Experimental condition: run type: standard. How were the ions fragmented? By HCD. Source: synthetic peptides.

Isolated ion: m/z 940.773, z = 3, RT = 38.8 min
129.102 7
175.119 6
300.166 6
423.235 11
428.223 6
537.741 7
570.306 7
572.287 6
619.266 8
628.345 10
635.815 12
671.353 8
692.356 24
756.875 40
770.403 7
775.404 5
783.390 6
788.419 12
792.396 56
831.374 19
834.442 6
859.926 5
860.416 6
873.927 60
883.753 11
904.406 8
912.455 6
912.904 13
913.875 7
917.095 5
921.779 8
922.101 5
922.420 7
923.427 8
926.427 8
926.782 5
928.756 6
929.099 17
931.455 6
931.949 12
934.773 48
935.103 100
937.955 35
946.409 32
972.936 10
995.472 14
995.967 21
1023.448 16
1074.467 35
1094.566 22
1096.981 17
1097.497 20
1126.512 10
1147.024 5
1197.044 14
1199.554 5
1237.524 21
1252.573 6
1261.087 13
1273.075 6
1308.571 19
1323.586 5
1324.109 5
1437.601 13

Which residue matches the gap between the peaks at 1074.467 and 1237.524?
A gap of 163.057 fits tyrosine (Y), residue mass 163.063.

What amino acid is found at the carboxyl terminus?
Residue: arginine (R).

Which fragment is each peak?
y1 +R 175.12
y3 +FT 423.24
y4 +F 570.31
y5 +T 671.35
y6 +C(cam) 831.37
y7 +D 946.41
y8 +Q 1074.47
y8^2+ 537.74
y9 +Y 1237.52
y9^2+ 619.27
y10 +A 1308.57
y11 +E 1437.60
y14^2+ +EQL 904.41
y15^2+ +H 972.94
y16^2+ +T 1023.45
y17^2+ +F 1096.98
y19^2+ +TV 1197.04
y20^2+ +Q 1261.09
y21^3+ +K 883.75
b3 +GNK 300.17
b4 +Q 428.22
b6 +TV 628.35
b7 +F 775.40
b11^2+ 635.82
b12^2+ +L 692.36
b13^2+ +E 756.88
b14^2+ +A 792.40
b15^2+ +Y 873.93
b16^2+ +Q 937.96
b17^2+ +D 995.47
b20^2+ +C(cam)TF 1199.55
b21^2+ +F 1273.08
b22^2+ +T 1323.59
y20-NH3^2+ 1252.57
b14-H2O^2+ 783.39
parent-H2O^3+ 934.77
parent-NH3^3+ 935.10
b17^2+ isotope 995.97

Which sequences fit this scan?
- GNKQTVFTHEQLEAYQDC(cam)TFFTR | 0.99